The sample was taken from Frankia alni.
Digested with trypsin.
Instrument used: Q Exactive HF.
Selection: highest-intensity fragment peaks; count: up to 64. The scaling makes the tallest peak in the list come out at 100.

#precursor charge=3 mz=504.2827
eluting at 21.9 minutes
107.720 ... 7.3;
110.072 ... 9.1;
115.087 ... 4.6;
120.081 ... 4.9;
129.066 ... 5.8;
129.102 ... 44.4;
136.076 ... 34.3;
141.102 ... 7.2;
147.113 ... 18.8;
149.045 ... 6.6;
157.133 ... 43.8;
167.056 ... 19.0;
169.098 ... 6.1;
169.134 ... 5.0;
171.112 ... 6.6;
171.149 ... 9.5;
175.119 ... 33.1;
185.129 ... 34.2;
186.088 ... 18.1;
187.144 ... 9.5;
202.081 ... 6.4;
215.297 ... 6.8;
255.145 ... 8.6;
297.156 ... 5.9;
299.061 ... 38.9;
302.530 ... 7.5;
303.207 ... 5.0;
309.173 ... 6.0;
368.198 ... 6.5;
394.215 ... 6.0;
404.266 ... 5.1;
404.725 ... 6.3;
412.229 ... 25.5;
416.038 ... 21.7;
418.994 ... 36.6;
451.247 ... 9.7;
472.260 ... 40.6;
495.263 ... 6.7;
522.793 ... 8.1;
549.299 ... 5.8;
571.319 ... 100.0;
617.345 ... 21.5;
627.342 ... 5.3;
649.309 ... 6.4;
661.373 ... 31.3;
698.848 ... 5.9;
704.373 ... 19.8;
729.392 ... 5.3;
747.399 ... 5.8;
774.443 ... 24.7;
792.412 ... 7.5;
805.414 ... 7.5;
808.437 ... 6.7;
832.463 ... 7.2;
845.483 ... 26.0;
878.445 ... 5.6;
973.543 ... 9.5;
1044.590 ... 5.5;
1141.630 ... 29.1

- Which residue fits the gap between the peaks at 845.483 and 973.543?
  They sit 128.060 apart, and that matches glutamine (Q) (residue mass 128.059).

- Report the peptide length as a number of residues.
  14 residues long.

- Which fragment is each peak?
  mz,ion
175.119,y1+
404.266,y3+
661.373,y5+
774.443,y6+
845.483,y7+
973.543,y8+
1044.590,y9+
522.793,y9++
1141.630,y10+
571.319,y10++
185.129,b2+
832.463,b9-H2O+
157.133,a2+
297.156,QPA internal

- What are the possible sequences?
  LAGQPAQALQETKR
Confidence in the match: 0.99